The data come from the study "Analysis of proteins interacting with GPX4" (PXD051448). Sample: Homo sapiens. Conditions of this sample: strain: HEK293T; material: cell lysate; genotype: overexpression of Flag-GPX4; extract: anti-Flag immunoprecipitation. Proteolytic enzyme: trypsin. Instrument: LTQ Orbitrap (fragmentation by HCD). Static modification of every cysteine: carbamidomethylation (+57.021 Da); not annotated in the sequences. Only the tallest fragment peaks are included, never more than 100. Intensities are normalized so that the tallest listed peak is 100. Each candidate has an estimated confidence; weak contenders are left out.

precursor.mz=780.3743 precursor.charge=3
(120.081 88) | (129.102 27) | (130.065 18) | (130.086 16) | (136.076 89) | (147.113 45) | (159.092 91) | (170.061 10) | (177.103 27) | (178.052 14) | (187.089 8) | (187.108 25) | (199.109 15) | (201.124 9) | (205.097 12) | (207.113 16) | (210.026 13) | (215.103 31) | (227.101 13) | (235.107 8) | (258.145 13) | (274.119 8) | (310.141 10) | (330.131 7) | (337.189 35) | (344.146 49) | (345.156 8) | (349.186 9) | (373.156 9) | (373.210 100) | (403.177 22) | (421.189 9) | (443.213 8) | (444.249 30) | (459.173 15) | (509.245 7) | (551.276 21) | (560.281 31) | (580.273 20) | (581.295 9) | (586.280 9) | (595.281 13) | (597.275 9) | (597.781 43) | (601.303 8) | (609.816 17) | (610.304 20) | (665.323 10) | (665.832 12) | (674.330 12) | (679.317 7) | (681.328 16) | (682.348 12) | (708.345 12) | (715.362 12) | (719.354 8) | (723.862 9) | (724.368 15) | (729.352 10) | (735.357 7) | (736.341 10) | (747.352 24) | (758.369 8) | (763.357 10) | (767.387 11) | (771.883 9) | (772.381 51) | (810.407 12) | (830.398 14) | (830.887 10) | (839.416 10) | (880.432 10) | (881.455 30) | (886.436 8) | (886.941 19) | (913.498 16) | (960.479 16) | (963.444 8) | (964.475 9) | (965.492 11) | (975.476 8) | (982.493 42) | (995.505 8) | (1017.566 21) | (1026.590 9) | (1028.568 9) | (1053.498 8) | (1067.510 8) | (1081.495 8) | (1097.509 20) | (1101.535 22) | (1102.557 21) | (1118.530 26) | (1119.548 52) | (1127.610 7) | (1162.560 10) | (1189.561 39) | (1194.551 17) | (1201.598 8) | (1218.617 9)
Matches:
- FSWFIDD(-18.01)VEVHTAQTHAPEK	75%
- FSWFID(-18.01)DVEVHTAQTHAPEK	10%
- something unlisted	15%
The site of the modification is ambiguous.
Ions assigned for the leading candidate:
120.081 → immonium F
129.102 → y1-18
130.086 → y1-17
147.113 → y1
159.092 → immonium W
187.108 → y3(2+)
199.109 → int PE-28
207.113 → a2
227.101 → int PE
235.107 → b2
258.145 → y2-18
274.119 → int SW
373.210 → y3
403.177 → b3-18
421.189 → b3
444.249 → y4
551.276 → y10-18(2+)
560.281 → y10(2+)
581.295 → y5
601.303 → y11-17(2+)
609.816 → y11(2+)
665.323 → y6-17
665.832 → y12-17(2+)
674.330 → y12(2+)
679.317 → b11(2+)
681.328 → b5
682.348 → y6
715.362 → y13-17(2+)
723.862 → y13(2+)
724.368 → y13(2+) 13C
772.381 → y14(2+)
810.407 → y7
881.455 → y8
886.436 → y16(2+)
964.475 → y9-18
982.493 → y9
1101.535 → y10-18
1119.548 → y10
1201.598 → y11-17
1218.617 → y11